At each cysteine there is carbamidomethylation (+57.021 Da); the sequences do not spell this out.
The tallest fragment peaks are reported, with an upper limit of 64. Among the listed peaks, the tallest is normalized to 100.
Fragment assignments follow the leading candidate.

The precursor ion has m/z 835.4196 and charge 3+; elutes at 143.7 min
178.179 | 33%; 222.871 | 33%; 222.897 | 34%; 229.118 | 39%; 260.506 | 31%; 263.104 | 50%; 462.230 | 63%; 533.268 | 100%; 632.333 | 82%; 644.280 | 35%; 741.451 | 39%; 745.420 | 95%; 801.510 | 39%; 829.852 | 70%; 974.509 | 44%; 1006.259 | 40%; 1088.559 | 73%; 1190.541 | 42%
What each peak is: 229.12 int. VE, 263.10 int. DF, 462.23 y_4, 533.27 y_5, 632.33 y_6, 745.42 y_7, 1088.56 y_10
Best match: EAVEDEAAIDFLLDEVIVAASER
Probability: 0.90
Elemental formula: C109H174N26O41; Precursor error: +1.6 ppm; Explained intensity: 53%; Bond coverage: 5 of 22

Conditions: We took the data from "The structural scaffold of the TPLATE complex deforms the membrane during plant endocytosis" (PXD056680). The biological source of the sample is Arabidopsis thaliana. The protease here was trypsin.